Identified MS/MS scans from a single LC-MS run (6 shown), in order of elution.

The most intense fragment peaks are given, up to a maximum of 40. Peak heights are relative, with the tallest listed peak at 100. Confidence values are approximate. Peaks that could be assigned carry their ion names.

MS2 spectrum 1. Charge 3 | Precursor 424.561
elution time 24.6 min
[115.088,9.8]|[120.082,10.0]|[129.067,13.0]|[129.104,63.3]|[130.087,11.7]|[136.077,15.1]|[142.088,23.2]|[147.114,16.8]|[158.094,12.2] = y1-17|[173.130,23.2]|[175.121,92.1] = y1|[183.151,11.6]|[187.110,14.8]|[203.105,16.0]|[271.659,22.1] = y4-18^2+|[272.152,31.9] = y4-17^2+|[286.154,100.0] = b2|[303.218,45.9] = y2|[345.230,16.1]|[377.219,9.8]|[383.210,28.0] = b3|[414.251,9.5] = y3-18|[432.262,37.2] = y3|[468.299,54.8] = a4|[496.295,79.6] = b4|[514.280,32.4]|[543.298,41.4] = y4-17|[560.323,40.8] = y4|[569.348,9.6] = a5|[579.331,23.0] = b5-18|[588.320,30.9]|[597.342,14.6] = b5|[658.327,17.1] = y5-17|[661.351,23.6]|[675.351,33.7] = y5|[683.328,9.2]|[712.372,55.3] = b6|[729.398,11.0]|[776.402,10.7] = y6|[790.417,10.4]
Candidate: [Acetyl]-SRPLTDQEKR (99%)
Explained intensity: 67%

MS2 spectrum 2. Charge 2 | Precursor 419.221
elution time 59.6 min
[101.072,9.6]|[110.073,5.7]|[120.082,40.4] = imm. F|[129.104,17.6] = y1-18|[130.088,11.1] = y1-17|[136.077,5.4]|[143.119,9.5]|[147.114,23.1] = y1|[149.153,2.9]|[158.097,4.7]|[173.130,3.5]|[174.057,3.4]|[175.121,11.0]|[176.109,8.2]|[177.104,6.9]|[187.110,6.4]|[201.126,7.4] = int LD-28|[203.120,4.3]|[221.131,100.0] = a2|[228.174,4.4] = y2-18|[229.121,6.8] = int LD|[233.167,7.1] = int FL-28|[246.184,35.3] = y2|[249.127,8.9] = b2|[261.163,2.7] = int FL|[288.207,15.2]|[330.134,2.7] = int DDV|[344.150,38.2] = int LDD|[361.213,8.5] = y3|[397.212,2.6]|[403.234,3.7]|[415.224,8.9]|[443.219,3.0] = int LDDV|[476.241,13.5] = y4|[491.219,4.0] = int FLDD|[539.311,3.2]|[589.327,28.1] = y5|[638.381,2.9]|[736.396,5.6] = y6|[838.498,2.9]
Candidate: TFLDDVK (99%)
Explained intensity: 75%

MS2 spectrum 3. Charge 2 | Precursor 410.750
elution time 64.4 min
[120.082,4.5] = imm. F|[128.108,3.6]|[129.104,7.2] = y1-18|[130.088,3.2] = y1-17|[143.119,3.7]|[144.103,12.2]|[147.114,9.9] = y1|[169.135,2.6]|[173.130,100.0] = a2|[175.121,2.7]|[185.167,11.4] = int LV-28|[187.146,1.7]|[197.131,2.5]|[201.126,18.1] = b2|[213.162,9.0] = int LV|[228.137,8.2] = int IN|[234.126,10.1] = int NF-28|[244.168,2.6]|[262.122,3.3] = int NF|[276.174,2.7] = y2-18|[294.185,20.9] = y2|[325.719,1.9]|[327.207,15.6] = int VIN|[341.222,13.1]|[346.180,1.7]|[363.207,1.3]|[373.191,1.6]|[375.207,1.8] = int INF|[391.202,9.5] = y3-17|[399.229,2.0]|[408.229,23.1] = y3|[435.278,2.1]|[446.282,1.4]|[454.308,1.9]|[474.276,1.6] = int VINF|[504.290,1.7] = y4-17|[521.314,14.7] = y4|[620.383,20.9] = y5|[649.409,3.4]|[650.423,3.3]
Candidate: SLVINFK (99%)
Explained intensity: 82%

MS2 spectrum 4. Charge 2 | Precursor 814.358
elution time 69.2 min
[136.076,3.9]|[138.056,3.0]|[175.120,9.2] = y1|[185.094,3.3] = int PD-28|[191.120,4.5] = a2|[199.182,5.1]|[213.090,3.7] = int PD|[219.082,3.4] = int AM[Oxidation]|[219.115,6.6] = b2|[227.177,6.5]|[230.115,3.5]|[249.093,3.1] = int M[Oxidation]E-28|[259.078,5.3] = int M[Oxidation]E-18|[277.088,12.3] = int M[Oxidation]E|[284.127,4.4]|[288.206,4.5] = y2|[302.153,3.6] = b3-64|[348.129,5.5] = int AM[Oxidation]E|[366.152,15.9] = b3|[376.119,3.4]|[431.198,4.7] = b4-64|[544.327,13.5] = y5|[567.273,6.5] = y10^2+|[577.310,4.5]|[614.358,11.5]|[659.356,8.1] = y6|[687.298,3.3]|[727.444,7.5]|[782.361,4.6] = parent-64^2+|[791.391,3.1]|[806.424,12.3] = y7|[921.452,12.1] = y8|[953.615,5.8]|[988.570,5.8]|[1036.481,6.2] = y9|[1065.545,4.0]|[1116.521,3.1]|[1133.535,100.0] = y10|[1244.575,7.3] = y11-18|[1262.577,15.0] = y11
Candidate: FAM[Oxidation]EPDDFDANALR (99%)
Explained intensity: 78%

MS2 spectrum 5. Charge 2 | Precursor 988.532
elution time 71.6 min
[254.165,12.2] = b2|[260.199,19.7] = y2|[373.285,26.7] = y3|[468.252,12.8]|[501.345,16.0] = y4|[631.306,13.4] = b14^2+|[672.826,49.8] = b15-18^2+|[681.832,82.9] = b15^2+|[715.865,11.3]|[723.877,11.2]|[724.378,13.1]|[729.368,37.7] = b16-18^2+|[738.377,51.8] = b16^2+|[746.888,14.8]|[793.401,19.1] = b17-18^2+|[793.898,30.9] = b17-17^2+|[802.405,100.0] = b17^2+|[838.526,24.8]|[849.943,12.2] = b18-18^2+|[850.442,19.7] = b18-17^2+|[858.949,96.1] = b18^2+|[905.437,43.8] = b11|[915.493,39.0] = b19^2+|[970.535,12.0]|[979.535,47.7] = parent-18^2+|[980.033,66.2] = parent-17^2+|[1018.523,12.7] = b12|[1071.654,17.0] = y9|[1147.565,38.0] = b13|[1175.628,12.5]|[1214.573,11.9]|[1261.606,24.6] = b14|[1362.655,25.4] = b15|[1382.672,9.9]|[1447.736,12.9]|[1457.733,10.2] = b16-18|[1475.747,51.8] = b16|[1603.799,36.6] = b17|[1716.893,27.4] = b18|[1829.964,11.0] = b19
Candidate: RPPGGPGGGGDLENTLQLIK (99%)
Explained intensity: 88%

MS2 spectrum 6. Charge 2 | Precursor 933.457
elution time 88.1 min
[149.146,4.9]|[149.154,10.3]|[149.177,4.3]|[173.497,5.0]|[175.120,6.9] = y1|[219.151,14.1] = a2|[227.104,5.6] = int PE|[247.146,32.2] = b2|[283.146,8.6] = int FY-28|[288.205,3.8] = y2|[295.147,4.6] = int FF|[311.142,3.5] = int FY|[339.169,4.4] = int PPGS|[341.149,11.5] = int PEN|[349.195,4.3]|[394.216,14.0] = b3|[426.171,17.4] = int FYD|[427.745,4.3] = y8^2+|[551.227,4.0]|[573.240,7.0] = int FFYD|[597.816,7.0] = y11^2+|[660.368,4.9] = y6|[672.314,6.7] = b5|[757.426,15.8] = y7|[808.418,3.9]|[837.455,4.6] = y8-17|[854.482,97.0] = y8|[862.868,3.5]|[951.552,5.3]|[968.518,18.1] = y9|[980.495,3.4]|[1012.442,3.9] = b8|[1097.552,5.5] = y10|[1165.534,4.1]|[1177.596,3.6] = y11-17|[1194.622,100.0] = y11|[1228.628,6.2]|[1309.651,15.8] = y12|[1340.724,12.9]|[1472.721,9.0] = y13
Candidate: VFFYDPENPPGSEVLR (99%)
Explained intensity: 86%

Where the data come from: The sample comes from Sus scrofa. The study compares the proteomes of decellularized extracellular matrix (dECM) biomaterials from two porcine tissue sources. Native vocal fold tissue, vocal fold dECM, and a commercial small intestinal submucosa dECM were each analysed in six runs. The sample: material: small intestinal submucosa; treatment: decellularized (commercial). Cleaved with trypsin. The mass spectrometer was Orbitrap Fusion.